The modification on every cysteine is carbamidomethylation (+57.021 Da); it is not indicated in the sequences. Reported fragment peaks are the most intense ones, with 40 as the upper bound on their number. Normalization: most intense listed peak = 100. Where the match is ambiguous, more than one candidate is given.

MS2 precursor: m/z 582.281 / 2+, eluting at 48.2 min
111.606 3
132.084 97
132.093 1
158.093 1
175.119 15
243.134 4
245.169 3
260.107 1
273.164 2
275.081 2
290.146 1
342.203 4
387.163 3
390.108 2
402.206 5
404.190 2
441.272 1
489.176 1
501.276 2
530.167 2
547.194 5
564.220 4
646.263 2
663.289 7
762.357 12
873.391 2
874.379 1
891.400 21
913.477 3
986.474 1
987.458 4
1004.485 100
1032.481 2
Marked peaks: a1 = 132.08, y1-NH3 = 158.09, y1 = 175.12, internal IE = 243.13, a2 = 245.17, internal VC = 260.11, b2 = 273.16, internal CN = 275.08, y2 = 290.15, internal IEV = 342.20, y3-NH3 = 387.16, internal CND = 390.11, b3 = 402.21, y3 = 404.19, internal IEVV = 441.27, internal VCND = 489.18, b4 = 501.28, y4-NH3 = 547.19, y4 = 564.22, y5-NH3 = 646.26, y5 = 663.29, y6 = 762.36, y7-H2O = 873.39, y7-NH3 = 874.38, y7 = 891.40, y8-H2O = 986.47, y8-NH3 = 987.46, y8 = 1004.49
Interpretation: [Dimethyl]-MIEVVCNDR
Assignment confidence: very likely
Formula: C47H82N14O16S2
Theoretical neutral mass: 1162.5475 Da
Share of listed intensity explained: 97%
Bond coverage: 8 of 8
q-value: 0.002
Stretches of unproven order: none

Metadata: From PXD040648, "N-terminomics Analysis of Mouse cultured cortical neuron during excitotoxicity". Sample organism: Mus musculus. Conditions of this sample: strain: C57BL/6; material: primary cortical neurons (embryonic, 7 days in vitro); medium: neurobasal medium with B27; extract: N-terminal peptide enrichment (TAILS); fraction: fraction 1. Digestion was done with trypsin. Setup: LTQ Orbitrap, HCD.